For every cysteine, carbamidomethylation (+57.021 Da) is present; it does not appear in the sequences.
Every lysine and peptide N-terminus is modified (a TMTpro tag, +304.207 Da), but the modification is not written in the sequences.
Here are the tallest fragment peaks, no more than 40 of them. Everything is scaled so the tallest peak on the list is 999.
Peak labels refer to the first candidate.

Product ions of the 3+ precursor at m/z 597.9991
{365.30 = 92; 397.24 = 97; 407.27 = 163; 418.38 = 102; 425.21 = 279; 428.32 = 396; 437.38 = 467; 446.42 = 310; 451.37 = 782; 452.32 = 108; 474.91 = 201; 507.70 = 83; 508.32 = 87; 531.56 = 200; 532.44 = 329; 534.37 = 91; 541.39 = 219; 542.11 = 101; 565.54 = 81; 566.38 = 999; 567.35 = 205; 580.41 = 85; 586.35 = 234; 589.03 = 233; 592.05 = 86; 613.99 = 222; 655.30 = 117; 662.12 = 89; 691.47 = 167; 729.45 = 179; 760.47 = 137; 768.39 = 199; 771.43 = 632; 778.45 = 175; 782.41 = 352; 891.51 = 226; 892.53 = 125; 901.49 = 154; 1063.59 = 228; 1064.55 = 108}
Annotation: 451.37 = y1 | 566.38 = y2 | 729.45 = y3 | 365.30 = y3++ | 901.49 = y5 | 507.70 = y6++ | 418.38 = b1 | 531.56 = b2 | 691.47 = b3 | 778.45 = b4 | 891.51 = b5 | 446.42 = b5++ | 474.91 = b6++ | 1063.59 = b7 | 532.44 = b7++ | 613.99 = b8++ | 760.47 = b4-H2O | 437.38 = b5-H2O++ | 592.05 = precursor-H2O+++ | 452.32 = y1 13C | 567.35 = y2 13C | 892.53 = b5 13C | 1064.55 = b7 13C
ID: LLCSIGDYDK - near certain, 99%
Mods: only the fixed ones
Cleavages seen: 9 of 9
Measured neutral mass: 1790.975 Da
Residues the ladder does not order: none

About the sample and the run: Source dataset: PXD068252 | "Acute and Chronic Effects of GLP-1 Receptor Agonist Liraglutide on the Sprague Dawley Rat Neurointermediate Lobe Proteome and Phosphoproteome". Species: Rattus norvegicus. Sample details: material: neurointermediate lobe of pituitary; strain: Sprague Dawley; fraction: 10. Digestion of the proteins employed trypsin. Which instrument and fragmentation? Orbitrap Fusion Lumos and CID. Fragments were measured at unit resolution, so match them within 0.5 m/z.